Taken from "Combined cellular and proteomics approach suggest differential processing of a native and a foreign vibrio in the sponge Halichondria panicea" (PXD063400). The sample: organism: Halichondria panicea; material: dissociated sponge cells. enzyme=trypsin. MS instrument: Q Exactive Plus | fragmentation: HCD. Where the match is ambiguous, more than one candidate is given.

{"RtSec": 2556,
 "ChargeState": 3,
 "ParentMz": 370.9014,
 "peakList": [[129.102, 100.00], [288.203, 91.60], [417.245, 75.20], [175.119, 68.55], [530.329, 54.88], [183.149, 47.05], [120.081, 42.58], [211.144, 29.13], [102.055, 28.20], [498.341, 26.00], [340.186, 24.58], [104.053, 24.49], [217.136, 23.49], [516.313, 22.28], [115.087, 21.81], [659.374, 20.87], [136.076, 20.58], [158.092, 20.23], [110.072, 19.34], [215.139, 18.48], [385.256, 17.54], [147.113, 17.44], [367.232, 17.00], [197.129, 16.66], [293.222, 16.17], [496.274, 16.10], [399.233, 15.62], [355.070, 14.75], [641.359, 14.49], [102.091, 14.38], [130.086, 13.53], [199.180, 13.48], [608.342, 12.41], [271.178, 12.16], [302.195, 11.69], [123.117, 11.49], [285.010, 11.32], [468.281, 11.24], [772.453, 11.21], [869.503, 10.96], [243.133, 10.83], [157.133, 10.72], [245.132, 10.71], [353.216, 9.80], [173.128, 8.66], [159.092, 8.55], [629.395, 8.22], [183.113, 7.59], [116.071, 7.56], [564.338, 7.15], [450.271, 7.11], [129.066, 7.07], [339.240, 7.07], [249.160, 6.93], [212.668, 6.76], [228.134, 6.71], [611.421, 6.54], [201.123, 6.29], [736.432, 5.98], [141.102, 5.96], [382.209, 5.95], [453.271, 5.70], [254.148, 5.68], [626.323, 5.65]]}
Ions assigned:
175.119  y1 +R
417.245  y3 +LE
530.329  y4 +I
772.453  y6 +EL
869.503  y7 +P
339.240  b3 +KLP
468.281  b4 +E
158.092  y1-NH3
399.233  y3-H2O
450.271  b4-H2O
564.338  b5-NH3
340.186  internal LPE
453.271  internal LPEL
102.055  imm(E)
Candidates, best first:
* KLPELILER (low)
* KLPELIELR (low)
Two adjacent residues could be the other way round.